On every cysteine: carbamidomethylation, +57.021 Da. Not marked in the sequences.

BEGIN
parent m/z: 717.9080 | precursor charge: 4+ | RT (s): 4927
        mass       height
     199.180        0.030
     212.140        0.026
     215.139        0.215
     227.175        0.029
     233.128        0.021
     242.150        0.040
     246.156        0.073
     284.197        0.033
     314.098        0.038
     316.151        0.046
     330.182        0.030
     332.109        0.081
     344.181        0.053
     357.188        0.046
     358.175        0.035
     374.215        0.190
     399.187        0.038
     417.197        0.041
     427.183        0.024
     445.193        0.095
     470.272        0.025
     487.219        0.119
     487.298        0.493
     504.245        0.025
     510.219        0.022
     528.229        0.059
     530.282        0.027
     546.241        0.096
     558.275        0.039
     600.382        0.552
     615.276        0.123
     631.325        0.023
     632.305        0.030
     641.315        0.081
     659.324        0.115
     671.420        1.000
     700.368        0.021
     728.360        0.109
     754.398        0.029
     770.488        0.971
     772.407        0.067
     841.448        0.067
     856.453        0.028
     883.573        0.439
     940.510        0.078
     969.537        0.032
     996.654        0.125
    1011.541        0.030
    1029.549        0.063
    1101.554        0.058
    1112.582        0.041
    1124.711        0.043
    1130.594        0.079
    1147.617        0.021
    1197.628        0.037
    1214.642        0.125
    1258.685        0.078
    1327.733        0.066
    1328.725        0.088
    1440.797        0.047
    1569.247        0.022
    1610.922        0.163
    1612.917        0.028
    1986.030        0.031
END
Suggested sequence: TLESDIIKETKPPYEQLLVALLQAR
Estimated probability: 99%
Close rivals: none found
Elemental formula: C130H218N32O40
Precursor error: +0.7 ppm
Measured neutral mass: 2867.603 Da
Labelled peaks: 246.156 [y2+], 374.215 [y3+], 487.298 [y4+], 600.382 [y5+], 671.420 [y6+], 770.488 [y7+], 883.573 [y8+], 996.654 [y9+], 1124.711 [y10+], 1610.922 [y14+], 1327.733 [y23++], 215.139 [b2+], 344.181 [b3+], 546.241 [b5+], 659.324 [b6+], 772.407 [b7+], 1029.549 [b9+], 1130.594 [b10+], 1258.685 [b11+], 1986.030 [b17+], 357.188 [y3-NH3+], 470.272 [y4-NH3+], 528.229 [b5-H2O+], 641.315 [b6-H2O+], 754.398 [b7-H2O+], 1011.541 [b9-H2O+], 1112.582 [b10-H2O+], 631.325 [a6+], 199.180 [internal II-CO], 227.175 [internal II], 242.150 [internal QL], 284.197 [internal LVA], 314.098 [internal ESD-H2O], 316.151 [internal SDI], 332.109 [internal ESD], 358.175 [internal PPY], 445.193 [internal LESD], 487.219 [internal PPYE], 615.276 [internal PPYEQ], 728.360 [internal PPYEQL]

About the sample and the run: The sample analysed here came from Schistosoma mansoni. Experimental condition: material: esophageal fragment; time: adult, 45 days after mouse infection. Digestion enzyme: trypsin.